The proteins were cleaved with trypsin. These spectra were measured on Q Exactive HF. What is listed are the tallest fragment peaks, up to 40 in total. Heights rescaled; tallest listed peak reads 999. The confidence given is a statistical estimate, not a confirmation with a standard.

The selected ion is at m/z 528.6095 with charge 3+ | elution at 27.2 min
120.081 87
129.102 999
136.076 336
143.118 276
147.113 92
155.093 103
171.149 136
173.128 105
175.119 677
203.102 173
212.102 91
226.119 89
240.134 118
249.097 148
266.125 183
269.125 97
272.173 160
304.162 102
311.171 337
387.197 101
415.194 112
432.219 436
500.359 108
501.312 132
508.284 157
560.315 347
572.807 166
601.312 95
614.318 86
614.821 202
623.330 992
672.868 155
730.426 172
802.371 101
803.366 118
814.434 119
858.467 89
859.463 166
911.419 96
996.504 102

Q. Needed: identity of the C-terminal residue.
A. Arginine, R.

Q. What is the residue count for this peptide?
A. Peptide length = 14 residues.

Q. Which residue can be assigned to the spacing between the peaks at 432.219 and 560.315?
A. Difference 128.096, in line with lysine (K) (residue mass 128.095).

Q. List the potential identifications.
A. (pyro)-QGAVTEREGLKQER [99%]

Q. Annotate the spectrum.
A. 175.119 y1; 212.102 a3; 304.162 y2; 387.197 internal-TER; 415.194 y3-NH3; 432.219 y3; 508.284 y8^2; 560.315 y4; 572.807 y9^2; 614.821 y10-NH3^2; 623.330 y10^2; 672.868 y11^2; 730.426 y6; 859.463 y7; 911.419 b9